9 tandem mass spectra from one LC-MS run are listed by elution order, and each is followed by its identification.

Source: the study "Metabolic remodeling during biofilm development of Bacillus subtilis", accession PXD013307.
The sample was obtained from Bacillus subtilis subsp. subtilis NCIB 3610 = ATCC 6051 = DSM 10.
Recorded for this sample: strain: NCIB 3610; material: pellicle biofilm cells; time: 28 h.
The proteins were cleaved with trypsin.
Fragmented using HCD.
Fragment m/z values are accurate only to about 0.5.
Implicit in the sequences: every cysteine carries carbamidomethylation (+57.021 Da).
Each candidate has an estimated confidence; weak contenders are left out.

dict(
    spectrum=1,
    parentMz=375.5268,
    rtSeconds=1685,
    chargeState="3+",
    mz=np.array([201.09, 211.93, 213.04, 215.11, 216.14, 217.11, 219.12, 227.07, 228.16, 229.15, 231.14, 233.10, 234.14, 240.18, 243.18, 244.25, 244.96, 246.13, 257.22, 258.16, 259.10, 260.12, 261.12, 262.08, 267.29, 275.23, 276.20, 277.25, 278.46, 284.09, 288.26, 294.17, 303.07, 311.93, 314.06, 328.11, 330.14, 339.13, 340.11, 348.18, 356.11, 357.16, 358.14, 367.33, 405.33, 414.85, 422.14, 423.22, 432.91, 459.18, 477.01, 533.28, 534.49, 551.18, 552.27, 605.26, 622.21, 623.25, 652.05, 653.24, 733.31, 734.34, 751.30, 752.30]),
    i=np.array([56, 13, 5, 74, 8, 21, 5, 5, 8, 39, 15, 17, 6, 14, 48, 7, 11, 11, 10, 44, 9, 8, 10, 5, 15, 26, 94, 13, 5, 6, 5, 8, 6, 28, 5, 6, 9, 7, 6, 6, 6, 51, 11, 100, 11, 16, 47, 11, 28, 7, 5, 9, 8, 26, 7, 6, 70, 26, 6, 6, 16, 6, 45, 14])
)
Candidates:
1) EMLEAEFKK	secure
Error: +0.2 ppm | Source protein: Cyclic di-AMP synthase CdaA (cdaA, Q45589)
Interpreted peaks:
ion	m/z
b4-H2O²⁺	243.18
b2	261.12
y2	275.23
y4²⁺	276.20
b3-H2O	356.11
y3	422.14
y3+i	423.22
y7²⁺	432.91
y4	551.18
y4+i	552.27
y5-NH3	605.26
y5	622.21
y5+i	623.25
y6-H2O	733.31
y6-H2O+i	734.34
y6	751.30
y6+i	752.30

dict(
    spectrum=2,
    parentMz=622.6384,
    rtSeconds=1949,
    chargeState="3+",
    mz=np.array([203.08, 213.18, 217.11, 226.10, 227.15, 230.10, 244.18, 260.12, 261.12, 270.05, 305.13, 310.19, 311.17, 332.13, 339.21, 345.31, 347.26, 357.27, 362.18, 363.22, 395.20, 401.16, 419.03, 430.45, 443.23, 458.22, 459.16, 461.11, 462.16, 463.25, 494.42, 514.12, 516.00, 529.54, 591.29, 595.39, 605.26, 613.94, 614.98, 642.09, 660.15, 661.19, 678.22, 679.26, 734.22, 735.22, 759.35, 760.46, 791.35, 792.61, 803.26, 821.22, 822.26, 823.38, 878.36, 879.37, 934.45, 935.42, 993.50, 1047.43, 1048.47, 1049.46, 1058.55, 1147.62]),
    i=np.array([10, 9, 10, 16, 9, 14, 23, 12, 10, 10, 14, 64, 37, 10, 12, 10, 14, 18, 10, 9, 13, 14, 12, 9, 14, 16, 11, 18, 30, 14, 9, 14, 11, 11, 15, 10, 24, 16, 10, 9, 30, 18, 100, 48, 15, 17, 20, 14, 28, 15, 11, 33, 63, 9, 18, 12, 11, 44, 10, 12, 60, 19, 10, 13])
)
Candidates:
1) DKLTSDVNDSISEDSIK	secure
Error: +1.7 ppm | Source protein: Cyclic-di-AMP phosphodiesterase PgpH (pgpH, P46344)
Interpreted peaks:
ion	m/z
b2-H2O	226.10
b2	244.18
y2	260.12
y3	347.26
b3	357.27
b4	458.22
y4	462.16
y5	591.29
y6	678.22
y6+i	679.26
b7	759.35
y7	791.35
y8	878.36
y8+i	879.37
y9	993.50

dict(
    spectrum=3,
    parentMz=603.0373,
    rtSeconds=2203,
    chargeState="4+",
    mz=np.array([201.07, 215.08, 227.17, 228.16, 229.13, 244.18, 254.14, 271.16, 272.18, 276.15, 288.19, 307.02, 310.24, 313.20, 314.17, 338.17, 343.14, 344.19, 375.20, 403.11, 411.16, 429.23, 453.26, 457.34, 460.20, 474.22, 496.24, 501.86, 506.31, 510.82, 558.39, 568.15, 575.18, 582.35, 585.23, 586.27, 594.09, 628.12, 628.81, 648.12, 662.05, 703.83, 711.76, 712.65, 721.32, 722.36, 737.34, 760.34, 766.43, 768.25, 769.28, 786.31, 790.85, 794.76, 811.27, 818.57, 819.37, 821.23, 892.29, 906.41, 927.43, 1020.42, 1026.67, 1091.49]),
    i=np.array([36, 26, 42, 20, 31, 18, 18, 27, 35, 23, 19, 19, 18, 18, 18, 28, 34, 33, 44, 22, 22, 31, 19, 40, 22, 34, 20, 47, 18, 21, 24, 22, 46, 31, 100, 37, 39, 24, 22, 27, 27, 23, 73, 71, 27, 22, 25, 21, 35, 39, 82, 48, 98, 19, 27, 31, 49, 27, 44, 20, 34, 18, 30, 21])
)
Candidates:
1) LEANDDYFEGRPYLDTVTYK	probable
Error: +1.2 ppm | Source protein: Oligopeptide-binding protein AppA (appA, P42061)
Interpreted peaks:
ion	m/z
a2	215.08
y2	310.24
y8²⁺	501.86
y10²⁺	628.81
y12²⁺	721.32
b13²⁺	786.31
y13²⁺	794.76
b7	821.23

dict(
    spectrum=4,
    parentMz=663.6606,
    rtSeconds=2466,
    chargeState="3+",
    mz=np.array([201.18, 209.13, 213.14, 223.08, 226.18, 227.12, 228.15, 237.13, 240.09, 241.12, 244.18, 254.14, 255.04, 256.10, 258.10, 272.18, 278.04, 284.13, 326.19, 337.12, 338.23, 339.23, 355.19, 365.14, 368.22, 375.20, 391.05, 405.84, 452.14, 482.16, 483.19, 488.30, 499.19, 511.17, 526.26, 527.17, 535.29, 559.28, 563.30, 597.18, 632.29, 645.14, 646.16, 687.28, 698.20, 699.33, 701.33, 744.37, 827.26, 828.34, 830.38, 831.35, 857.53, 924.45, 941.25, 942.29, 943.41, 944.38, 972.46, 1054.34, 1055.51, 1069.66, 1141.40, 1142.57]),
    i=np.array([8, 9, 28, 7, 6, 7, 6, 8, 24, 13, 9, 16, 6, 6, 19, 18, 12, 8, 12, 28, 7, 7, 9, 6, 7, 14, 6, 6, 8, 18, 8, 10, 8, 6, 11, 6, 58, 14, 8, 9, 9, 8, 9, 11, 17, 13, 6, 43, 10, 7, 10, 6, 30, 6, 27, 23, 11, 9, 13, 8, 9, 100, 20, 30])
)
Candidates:
1) NEM(ox)VHVPDGIAHFLEHK	probable
Error: +1.3 ppm | Source protein: Uncharacterized zinc protease YmfH (ymfH, O31766)
Interpreted peaks:
ion	m/z
b2-H2O	226.18
b2-NH3	227.12
b2	244.18
y2	284.13
b3	391.05
y6²⁺	405.84
y4 or y9²⁺	526.26
y11²⁺	632.29

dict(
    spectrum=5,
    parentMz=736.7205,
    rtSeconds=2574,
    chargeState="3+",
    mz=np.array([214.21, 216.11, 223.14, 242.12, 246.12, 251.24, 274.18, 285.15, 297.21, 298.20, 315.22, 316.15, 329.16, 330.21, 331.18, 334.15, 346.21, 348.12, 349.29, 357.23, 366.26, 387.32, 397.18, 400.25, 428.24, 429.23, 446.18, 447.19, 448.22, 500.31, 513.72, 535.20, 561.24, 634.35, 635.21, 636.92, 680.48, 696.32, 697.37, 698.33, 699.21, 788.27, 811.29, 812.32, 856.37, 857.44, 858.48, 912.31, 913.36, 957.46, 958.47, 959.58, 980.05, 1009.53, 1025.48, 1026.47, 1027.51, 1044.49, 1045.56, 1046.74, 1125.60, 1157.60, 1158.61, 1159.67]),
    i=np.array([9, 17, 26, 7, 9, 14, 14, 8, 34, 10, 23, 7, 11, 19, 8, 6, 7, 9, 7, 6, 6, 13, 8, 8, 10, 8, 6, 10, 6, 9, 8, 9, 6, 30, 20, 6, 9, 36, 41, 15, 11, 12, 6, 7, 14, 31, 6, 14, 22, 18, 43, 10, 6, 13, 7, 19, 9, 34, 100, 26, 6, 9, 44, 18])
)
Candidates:
1) HILGNVPIADLEENEFNRK	probable
Error: +2.8 ppm | Source protein: Oligopeptide-binding protein AppA (appA, P42061)
Interpreted peaks:
ion	m/z
a2	223.14
b2	251.24
y2-H2O	285.15
b3-H2O	346.21
b7²⁺	366.26
y3-NH3	400.25
b5	535.20
b6	634.35
b12²⁺	636.92
y13²⁺	788.27
b11-H2O	1125.60

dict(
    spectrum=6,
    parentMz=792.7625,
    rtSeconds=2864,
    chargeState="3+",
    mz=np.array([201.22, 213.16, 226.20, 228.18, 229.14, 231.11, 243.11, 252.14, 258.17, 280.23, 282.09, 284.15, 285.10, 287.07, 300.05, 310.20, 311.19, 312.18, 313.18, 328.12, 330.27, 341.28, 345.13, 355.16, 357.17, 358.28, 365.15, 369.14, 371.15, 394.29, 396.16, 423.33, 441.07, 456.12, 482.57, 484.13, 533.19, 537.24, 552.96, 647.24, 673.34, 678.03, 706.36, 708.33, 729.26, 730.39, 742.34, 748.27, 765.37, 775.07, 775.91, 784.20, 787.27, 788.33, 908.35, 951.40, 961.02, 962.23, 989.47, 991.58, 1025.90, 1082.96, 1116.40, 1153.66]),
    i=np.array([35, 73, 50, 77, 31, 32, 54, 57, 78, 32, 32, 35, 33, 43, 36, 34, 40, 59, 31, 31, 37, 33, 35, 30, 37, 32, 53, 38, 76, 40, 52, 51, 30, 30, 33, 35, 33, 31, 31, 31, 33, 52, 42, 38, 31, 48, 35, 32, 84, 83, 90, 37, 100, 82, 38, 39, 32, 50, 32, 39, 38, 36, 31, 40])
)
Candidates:
1) VLSVQNLHVSFTTYGGTVQAVR	probable
Error: +2.5 ppm | Source protein: Dipeptide transport ATP-binding protein DppD (dppD, P26905)
Interpreted peaks:
ion	m/z
b2	213.16
b3	300.05
y3	345.13
y6	673.34
y7	730.39
y8	787.27
y18²⁺	989.47
y20²⁺	1082.96

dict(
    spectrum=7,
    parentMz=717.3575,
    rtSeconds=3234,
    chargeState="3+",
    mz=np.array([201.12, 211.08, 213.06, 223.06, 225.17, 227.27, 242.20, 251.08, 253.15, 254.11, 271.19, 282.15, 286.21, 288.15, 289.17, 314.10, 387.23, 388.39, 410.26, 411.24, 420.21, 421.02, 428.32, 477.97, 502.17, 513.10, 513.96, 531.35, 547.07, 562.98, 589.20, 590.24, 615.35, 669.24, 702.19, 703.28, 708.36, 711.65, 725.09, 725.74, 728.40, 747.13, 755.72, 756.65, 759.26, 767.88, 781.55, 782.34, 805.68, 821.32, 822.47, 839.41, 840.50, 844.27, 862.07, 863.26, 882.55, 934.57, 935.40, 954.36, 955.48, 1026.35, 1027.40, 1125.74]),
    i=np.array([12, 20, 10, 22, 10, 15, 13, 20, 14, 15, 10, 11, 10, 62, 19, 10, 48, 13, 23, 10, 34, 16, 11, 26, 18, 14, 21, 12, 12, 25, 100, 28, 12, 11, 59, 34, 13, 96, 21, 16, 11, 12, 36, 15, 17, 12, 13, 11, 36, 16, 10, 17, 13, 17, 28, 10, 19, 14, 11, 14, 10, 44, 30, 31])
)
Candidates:
1) YSFDRLEDVADHISDVLR	secure
Error: +3.1 ppm | Source protein: DNA-binding transcriptional activator AdeR (adeR, P71073)
Interpreted peaks:
ion	m/z
a2	223.06
b2	251.08
y2-NH3	271.19
y2	288.15
y3	387.23
y3+i	388.39
y7²⁺	420.21
y4	502.17
b4 or y9²⁺	513.10
y10²⁺	562.98
y5	589.20
y5+i	590.24
b5	669.24
y6	702.19
y6+i	703.28
prec-H2O³⁺	711.65
b12²⁺	725.09
b13²⁺	781.55
y7-H2O	821.32
y7-H2O+i	822.47
y7	839.41
b15²⁺	882.55
y8	954.36
y8+i	955.48
b8	1026.35
b8+i	1027.40

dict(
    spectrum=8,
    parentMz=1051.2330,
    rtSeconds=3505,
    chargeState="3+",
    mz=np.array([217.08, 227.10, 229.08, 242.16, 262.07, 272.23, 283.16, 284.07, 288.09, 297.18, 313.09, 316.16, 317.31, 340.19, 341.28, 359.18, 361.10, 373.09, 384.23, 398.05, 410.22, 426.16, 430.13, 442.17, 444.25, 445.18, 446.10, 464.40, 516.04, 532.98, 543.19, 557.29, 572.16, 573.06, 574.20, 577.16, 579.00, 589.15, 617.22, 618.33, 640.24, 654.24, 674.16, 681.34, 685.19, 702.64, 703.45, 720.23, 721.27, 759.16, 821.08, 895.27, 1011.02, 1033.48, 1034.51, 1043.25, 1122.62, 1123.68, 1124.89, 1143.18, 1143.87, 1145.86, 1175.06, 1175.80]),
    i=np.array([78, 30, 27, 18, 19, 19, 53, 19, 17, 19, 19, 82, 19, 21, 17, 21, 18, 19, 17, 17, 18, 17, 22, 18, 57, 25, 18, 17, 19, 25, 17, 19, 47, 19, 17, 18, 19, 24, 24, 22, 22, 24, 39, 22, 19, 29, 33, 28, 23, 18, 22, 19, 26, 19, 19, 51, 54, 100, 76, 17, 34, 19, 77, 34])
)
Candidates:
1) TDVFNGGITYSGSTISM(ox)PGKPGLGIIGAALLK	probable
Error: +4.3 ppm | Source protein: L-Ala-D/L-Glu epimerase (ykfB, O34508)
Interpreted peaks:
ion	m/z
b2	217.08
y2-H2O	242.16
a3	288.09
b3	316.16
y3	373.09
y4-H2O	426.16
y4	444.25
y6	572.16
y6+i	573.06
b5	577.16
b6-NH3	617.22
y12	1122.62
y24²⁺	1175.06

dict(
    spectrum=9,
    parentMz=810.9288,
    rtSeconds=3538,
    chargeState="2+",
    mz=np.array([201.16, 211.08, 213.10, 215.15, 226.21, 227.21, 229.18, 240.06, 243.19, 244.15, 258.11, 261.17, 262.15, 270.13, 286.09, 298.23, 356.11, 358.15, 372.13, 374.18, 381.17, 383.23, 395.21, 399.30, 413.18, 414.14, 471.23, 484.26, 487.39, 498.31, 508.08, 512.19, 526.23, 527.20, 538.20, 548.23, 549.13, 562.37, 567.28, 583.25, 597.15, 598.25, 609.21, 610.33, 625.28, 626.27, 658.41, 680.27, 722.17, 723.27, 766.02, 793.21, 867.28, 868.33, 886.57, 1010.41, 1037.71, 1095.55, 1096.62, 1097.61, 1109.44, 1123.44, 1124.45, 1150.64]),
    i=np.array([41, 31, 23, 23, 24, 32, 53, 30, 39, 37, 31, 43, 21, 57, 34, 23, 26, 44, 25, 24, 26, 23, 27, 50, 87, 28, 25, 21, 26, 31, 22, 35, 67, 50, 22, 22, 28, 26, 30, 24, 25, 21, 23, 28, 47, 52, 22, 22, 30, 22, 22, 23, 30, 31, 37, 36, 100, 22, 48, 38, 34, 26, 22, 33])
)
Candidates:
1) VEELLGLTIDDFTR	secure
Error: +1.5 ppm | Source protein: Nuclease SbcCD subunit C (sbcC, O06714)
Interpreted peaks:
ion	m/z
a2	201.16
b2-H2O	211.08
b2	229.18
b3	358.15
b4	471.23
y4	538.20
y7	867.28
y9	1037.71
y10	1150.64